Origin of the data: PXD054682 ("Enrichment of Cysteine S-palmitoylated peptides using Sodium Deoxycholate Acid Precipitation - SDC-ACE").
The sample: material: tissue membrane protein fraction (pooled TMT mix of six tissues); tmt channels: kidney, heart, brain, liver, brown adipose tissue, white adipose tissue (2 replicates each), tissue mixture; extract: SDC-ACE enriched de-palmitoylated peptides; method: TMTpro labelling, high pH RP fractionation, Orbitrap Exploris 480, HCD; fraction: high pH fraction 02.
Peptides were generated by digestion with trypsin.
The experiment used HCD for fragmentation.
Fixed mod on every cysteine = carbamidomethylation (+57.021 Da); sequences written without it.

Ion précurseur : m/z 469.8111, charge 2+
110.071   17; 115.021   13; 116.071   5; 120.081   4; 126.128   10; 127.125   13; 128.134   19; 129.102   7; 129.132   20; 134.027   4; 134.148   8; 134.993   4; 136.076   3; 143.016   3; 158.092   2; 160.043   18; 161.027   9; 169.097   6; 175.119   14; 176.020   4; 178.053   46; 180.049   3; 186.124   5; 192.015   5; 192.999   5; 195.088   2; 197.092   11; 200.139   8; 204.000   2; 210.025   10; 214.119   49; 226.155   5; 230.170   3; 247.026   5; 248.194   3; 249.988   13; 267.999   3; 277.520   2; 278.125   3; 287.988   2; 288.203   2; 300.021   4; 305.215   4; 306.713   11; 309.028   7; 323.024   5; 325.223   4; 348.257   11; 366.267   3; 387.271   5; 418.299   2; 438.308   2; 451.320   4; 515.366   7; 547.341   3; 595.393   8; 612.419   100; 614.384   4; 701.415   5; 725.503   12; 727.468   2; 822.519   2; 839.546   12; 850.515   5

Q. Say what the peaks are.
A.
175.119 → y1
288.203 → y2
387.271 → y3
515.366 → y4
612.419 → y5
306.713 → y5²⁺
725.503 → y6
839.546 → y7
214.119 → b2
158.092 → y1-NH3
595.393 → y5-NH3
822.519 → y7-NH3
197.092 → b2-NH3
186.124 → a2
226.155 → PK internal
325.223 → PKV internal
438.308 → IPKV internal

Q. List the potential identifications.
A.
- VNIPKVLR - high

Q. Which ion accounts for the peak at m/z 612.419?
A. m/z 612.419 is due to y5, that is, the last 5 residues (PKVLR), charge 1+.